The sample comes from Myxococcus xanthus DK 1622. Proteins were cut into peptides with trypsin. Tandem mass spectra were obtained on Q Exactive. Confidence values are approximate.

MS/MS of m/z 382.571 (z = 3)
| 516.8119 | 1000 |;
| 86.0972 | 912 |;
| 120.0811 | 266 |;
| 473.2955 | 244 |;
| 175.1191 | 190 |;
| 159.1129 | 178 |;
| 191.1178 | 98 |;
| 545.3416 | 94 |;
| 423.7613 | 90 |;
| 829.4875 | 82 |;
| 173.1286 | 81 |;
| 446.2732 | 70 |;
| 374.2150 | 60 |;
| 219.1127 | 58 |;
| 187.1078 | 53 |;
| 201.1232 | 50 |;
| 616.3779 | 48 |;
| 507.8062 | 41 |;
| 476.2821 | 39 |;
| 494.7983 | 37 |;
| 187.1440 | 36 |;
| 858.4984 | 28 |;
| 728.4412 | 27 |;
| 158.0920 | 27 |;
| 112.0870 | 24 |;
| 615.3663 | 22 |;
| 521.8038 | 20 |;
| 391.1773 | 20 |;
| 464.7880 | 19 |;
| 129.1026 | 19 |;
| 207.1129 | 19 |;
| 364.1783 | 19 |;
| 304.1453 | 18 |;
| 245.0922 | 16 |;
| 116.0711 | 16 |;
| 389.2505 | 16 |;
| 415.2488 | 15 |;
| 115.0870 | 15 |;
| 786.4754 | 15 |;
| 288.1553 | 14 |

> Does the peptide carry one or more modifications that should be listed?
No modifications to list.

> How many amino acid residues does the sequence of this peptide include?
10 residues.

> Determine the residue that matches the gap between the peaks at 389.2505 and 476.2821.
The peaks are 87.0316 apart, matching serine (S) with residue mass 87.0320.

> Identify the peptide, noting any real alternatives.
ISVTLRSTLR, probability 99%

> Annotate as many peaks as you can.
mz,ion
86.0972,L/I immonium
112.0870,R-NH3 immonium
158.0920,y1-NH3
159.1129,internal-SV-CO
173.1286,a2
175.1191,y1
187.1078,internal-SV
201.1232,b2
288.1553,internal-SVT
389.2505,y3
415.2488,y7-NH3++
423.7613,y7++
473.2955,y8++
476.2821,y4
507.8062,y9-H2O++
516.8119,y9++
728.4412,y6-NH3
829.4875,y7-NH3
858.4984,b8

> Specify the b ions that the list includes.
b2 and b8.

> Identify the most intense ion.
The ion y9++ gives the peak at m/z 516.8119; it corresponds to the last 9 residues (SVTLRSTLR), charge 2+.

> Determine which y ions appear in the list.
y1, y3, y4, y7, y8 and y9.

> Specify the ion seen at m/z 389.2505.
The annotation at m/z 389.2505 is y3, which stands for the last 3 residues (TLR), charge 1+.